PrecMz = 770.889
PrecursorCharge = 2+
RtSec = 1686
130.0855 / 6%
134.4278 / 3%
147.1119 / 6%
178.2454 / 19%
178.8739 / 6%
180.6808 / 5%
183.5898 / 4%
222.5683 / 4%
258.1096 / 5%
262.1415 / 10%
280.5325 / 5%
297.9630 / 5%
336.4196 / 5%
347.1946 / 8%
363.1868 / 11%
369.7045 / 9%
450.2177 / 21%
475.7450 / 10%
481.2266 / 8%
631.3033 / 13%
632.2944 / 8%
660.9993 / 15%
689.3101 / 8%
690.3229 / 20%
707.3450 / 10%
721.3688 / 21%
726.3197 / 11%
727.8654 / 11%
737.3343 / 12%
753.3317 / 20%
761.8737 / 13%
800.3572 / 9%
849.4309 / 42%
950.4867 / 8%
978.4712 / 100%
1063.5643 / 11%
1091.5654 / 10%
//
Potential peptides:
1) RPVSSGHQEISTDK: very strong
Modifications: none
Formula: C63H105N21O24
Theoretical neutral mass: 1539.7641 Da
Intensity explained: 54%
Bond coverage: 7 of 13
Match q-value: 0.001
Neutral mass: 1539.763 Da
Residues whose order the peaks leave open: R1-H7
Labelled peaks: y1 = 147.1119, y2 = 262.1415, y3 = 363.1868, y4 = 450.2177, b7 = 721.3688, b8 = 849.4309, b9 = 978.4712, b10 = 1091.5654, y1-NH3 = 130.0855, b9-NH3^2 = 481.2266, a10 = 1063.5643, parent-H2O^2 = 761.8737, int QE = 258.1096

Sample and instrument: Experimental condition: organism: Cuerna striata; material: spermatostyles (pooled from several males); extract: SDS-PAGE gel slice, in-gel tryptic digest; fraction: gel slice 2. Proteolysis was carried out with trypsin. Instrument for these spectra: Orbitrap Fusion Lumos.